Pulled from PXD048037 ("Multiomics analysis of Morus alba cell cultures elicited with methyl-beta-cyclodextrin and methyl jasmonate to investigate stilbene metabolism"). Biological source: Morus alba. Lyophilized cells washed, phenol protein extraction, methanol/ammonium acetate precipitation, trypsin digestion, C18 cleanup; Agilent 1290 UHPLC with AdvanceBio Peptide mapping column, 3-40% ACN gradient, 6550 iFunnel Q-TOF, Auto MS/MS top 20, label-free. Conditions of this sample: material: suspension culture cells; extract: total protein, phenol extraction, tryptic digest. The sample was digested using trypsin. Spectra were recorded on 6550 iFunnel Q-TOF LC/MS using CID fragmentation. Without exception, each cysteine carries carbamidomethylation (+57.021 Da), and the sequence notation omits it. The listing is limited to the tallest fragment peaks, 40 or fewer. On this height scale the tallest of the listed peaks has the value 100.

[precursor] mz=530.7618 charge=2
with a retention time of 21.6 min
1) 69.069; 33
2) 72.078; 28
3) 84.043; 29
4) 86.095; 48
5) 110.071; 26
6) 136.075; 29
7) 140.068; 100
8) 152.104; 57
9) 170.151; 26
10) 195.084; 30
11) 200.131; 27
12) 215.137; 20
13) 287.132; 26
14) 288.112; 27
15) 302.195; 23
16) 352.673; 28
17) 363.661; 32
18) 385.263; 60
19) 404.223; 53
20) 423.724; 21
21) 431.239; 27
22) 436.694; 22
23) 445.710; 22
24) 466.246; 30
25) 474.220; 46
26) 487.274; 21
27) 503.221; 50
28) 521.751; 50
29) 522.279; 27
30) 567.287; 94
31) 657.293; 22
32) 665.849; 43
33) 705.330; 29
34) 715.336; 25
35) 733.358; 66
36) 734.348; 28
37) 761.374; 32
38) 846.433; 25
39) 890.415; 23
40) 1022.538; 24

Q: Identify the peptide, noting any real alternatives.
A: LGEGHYGTAR
Confidence: very strong
Also possible: none

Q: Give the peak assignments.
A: 567.287 y5; 404.223 y4; 521.751 prec-H2O^2; 86.095 imm L/I; 474.220 y9^2; 761.374 y7; 136.075 imm Y; 352.673 y6^2; 110.071 imm H; 890.415 y8; 445.710 y8^2; 657.293 b6

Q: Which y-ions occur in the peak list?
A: y4, y5, y6, y7, y8 and y9.

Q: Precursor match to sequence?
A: Against the calculated m/z of 530.7622, the error is -0.7 ppm.

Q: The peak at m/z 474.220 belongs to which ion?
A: mz=474.220; ion=y9^2; description=the last 9 residues (GEGHYGTAR), charge 2+

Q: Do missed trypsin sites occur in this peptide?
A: Missed sites: 0.